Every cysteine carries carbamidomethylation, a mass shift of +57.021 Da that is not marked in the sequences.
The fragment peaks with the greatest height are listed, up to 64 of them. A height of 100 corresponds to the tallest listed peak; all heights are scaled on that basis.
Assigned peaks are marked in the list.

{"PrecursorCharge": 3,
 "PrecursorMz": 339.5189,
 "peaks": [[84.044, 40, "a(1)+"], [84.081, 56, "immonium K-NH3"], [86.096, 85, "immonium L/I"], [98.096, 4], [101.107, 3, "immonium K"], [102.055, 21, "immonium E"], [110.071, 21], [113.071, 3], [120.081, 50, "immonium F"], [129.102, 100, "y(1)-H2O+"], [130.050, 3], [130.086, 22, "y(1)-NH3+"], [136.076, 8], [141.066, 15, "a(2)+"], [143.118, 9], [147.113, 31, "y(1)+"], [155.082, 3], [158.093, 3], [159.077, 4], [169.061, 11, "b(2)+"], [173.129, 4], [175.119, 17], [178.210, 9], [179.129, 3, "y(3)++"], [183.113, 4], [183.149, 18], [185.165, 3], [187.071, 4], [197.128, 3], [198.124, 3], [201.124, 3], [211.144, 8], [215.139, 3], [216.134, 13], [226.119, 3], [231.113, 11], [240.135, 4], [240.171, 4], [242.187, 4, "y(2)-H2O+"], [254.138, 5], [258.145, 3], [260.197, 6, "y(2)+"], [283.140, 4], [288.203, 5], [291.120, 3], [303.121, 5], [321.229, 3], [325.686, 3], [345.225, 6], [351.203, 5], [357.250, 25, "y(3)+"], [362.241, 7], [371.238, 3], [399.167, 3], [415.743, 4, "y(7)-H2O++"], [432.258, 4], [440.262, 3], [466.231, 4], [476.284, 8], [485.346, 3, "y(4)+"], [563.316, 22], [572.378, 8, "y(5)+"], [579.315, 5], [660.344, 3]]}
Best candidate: [Glu->pyro-Glu]-EGEFSKPIK - firm
Calculated monoisotopic mass: 1015.5338 Da
Precursor mass error: +1.0 ppm
Precursor neutral mass: 1015.535 Da
Residues whose order the peaks leave open: E1-G2, E3-F4

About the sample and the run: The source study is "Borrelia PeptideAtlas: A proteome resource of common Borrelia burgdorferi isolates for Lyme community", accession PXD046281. Organism of origin: Borreliella burgdorferi. Experimental condition: run type: fraction series; strain: B31-5A4; extract: total proteome, high pH reversed-phase fractionation; fraction: fraction 12.